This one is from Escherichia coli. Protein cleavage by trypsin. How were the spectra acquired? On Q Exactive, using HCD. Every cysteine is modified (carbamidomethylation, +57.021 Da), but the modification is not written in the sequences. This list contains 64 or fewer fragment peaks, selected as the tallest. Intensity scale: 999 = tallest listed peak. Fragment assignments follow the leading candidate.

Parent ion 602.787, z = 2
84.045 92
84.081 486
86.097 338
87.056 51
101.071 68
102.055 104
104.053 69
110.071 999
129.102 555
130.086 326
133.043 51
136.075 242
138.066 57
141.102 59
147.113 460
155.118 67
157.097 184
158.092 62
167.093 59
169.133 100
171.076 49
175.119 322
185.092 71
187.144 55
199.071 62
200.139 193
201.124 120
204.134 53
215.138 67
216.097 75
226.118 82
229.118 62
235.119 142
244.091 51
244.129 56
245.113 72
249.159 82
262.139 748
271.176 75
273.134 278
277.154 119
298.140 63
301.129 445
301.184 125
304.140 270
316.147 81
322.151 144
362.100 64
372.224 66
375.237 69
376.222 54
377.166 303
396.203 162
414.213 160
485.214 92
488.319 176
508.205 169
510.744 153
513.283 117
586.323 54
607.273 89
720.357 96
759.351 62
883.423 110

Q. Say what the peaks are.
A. 147.113: y1 +K, 262.139: y2 +D, 377.166: y3 +N(+0.98), 508.205: y4 +M, 607.273: y5 +V, 304.140: y5 2+, 720.357: y6 +I, 883.423: y7 +Y, 510.744: y8 2+ +H, 185.092: b2 +SP, 322.151: b3 +H, 485.214: b4 +Y, 129.102: y1-H2O, 130.086: y1-NH3, 244.129: y2-H2O, 245.113: y2-NH3, 157.097: a2, 235.119: internal PH, 249.159: internal YI-CO, 273.134: internal HY-CO, 277.154: internal YI, 301.129: internal HY, 362.100: internal MN(+0.98)D, 376.222: internal YIV, 414.213: internal HYI, 513.283: internal HYIV, 84.081: imm(K-NH3), 86.097: imm(L/I), 104.053: imm(M), 110.071: imm(H), 136.075: imm(Y)

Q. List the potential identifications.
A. {"SPHYIVMN(+0.98)DK": "99%"}

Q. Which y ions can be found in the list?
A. y1, y2, y3, y4, y5, y6, y7 and y8.

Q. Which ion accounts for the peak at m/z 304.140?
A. m/z: 304.140 | Ion: y5 2+ | Description: the last 5 residues (VMNDK), charge 2+

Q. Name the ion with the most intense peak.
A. For m/z 110.071, the assignment is imm(H): the immonium ion of histidine.